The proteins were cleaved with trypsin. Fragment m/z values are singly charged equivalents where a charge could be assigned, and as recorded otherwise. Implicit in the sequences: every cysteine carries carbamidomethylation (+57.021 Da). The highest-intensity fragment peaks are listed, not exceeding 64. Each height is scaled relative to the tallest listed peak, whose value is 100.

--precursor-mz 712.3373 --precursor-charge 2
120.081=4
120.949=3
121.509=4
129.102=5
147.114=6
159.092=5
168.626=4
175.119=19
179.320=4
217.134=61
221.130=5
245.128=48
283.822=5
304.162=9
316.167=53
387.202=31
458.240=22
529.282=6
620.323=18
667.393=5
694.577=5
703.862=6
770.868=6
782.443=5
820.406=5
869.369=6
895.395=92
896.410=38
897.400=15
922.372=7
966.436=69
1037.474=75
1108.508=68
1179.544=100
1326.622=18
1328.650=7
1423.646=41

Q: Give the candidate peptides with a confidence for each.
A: PFAAAAPMYAEER
Est. probability: 0.99

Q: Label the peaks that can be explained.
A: y1 (175.119); y2 (304.162); y7 (895.395); y8 (966.436); y9 (1037.474); y10 (1108.508); y11 (1179.544); y12 (1326.622); b2 (245.128); b3 (316.167); b4 (387.202); b5 (458.240); b6 (529.282); a2 (217.134); imm F (120.081)

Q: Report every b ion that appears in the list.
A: b2, b3, b4, b5 and b6.

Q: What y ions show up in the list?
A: y1, y2, y7, y8, y9, y10, y11 and y12.

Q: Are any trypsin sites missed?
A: Zero.